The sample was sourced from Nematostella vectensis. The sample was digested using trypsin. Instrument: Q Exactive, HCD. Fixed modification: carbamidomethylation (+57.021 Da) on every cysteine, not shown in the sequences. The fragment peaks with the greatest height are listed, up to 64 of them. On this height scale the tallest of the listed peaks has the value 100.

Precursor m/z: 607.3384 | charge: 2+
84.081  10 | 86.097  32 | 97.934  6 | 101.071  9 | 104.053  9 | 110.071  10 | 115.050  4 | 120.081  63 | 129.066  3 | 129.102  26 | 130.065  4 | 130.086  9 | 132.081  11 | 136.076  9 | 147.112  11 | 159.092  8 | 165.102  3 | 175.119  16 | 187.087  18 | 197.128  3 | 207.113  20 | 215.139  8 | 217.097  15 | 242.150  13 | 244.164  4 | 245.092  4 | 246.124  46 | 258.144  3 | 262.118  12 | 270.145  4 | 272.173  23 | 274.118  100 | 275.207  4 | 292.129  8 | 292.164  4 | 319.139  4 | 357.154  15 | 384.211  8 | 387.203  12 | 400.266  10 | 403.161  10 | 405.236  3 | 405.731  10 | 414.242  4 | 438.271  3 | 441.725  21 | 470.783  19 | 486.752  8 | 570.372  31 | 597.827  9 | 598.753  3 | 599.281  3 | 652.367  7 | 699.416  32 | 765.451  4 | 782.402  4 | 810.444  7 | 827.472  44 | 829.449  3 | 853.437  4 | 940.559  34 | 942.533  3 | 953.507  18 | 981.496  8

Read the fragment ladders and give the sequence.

Charge 2+ and m/z 607.3384 put the neutral mass of the precursor at 1212.662 Da.

For the y series, read from the C-terminus and start from water plus a proton (19.018):
y1 175.119: +156.101 = R
y2 272.173: +97.054 = P
y3 400.266: +128.093 = K
y5 570.372: +170.106 = a mass that would fit A + V, or G + L/I
y6 699.416: +129.044 = E
y7 827.472: +128.056 = Q
y8 940.559: +113.087 = L/I
Step from the final y ion to the whole peptide (MH+): 273.11 = a mass that would fit C(+57.02) + L/I, or S + W

Series: b; read from: N-terminus; start: a proton (1.007):
b2 274.118: +273.111 = a mass that would fit C(+57.02) + L/I, or S + W
b3 387.203: +113.085 = L/I

Combined: [gap 273.111]LQE[gap 170.106]KPR. These steps give only the mass of each gap. Leu and Ile weigh the same, so both are written L.

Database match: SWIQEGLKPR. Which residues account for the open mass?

273.111 Da is SW, whose residues add up to 273.111.
170.106 Da is GL, whose residues add up to 170.106.
The peptide's calculated mass is 1212.662 Da.

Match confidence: near certain, 99%
Annotation: Imm-K-NH3 = 84.081 | Imm-L/I = 86.097 | Imm-Q = 101.071 | Imm-W = 159.092 | y1 = 175.119 | internal-IQ = 242.150 | a2 = 246.124 | y2 = 272.173 | b2 = 274.118 | b3 = 387.203 | y3 = 400.266 | y7-H2O++ = 405.236 | y7-NH3++ = 405.731 | y7++ = 414.242 | y8++ = 470.783 | y5 = 570.372 | y6 = 699.416 | y7-NH3 = 810.444 | y7 = 827.472 | y8 = 940.559